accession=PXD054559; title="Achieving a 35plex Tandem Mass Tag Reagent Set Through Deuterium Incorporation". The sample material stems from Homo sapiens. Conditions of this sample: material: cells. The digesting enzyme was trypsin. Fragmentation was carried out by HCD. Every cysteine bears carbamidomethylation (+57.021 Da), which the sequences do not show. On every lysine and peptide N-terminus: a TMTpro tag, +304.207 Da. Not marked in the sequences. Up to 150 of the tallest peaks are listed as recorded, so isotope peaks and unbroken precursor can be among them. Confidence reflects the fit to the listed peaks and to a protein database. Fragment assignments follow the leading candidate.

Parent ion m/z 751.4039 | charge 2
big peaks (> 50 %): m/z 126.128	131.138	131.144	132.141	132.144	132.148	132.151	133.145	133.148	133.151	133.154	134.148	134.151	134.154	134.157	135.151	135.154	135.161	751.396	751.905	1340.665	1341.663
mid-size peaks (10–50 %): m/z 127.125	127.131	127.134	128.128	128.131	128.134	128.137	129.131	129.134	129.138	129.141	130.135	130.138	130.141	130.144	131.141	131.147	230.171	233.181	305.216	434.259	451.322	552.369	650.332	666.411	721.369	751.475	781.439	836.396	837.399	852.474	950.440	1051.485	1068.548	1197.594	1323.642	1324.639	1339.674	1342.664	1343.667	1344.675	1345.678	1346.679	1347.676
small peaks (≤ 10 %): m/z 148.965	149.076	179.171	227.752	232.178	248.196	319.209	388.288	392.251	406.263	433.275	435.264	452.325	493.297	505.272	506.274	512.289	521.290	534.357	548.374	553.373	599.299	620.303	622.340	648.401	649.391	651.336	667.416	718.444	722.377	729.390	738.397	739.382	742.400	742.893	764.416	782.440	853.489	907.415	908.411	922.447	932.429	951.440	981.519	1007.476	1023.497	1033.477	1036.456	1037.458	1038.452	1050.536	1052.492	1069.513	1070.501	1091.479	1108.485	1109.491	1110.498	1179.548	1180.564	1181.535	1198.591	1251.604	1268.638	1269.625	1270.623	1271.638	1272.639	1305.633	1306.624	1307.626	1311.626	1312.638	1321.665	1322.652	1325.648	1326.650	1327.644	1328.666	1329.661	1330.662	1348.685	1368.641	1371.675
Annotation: 451.32 [y1+], 552.37 [y2+], 666.41 [y3+], 781.44 [y4+], 852.47 [y5+], 981.52 [y6+], 1068.55 [y7+], 434.26 [b1+], 521.29 [b2+], 650.33 [b3+], 721.37 [b4+], 836.40 [b5+], 950.44 [b6+], 1051.49 [b7+], 534.36 [y2-H2O+], 648.40 [y3-H2O+], 649.39 [y3-NH3+], 764.42 [y4-NH3+], 1050.54 [y7-H2O+], 932.43 [b6-H2O+], 1033.48 [b7-H2O+], 406.26 [a1+], 493.30 [a2+], 622.34 [a3+], 922.45 [a6+], 1023.50 [a7+], 742.40 [parent-H2O++], 742.89 [parent-NH3++], 305.22 [cleaved tag], 126.13 [tag reporter], 127.13 [tag reporter], 127.13 [tag reporter], 127.13 [tag reporter], 128.13 [tag reporter], 128.13 [tag reporter], 128.13 [tag reporter], 128.14 [tag reporter], 129.13 [tag reporter], 129.13 [tag reporter], 129.14 [tag reporter], 129.14 [tag reporter], 130.14 [tag reporter], 130.14 [tag reporter], 130.14 [tag reporter], 130.14 [tag reporter], 131.14 [tag reporter], 131.14 [tag reporter], 131.14 [tag reporter], 131.15 [tag reporter], 132.14 [tag reporter], 132.14 [tag reporter], 132.15 [tag reporter], 132.15 [tag reporter], 133.15 [tag reporter], 133.15 [tag reporter], 133.15 [tag reporter], 133.15 [tag reporter], 134.15 [tag reporter], 134.15 [tag reporter], 134.15 [tag reporter], 134.16 [tag reporter], 135.15 [tag reporter], 135.15 [tag reporter], 135.16 [tag reporter], 435.26 [b1+ isotope], 452.33 [y1+ isotope], 553.37 [y2+ isotope], 651.34 [b3+ isotope], 667.42 [y3+ isotope], 722.38 [b4+ isotope], 782.44 [y4+ isotope], 837.40 [b5+ isotope], 951.44 [b6+ isotope], 1052.49 [b7+ isotope]
Top candidate: ESEADNTK, probability 99%
PTMs: only the fixed ones
Elemental formula: C50[13C]14H106N12[15N]4O24
Bonds covered: 7 of 7
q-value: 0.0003
From protein: PDZ and LIM domain protein 5 (PDLIM5, Q96HC4)
Location: 297-304
Organism: Homo sapiens
Residues whose order the peaks leave open: none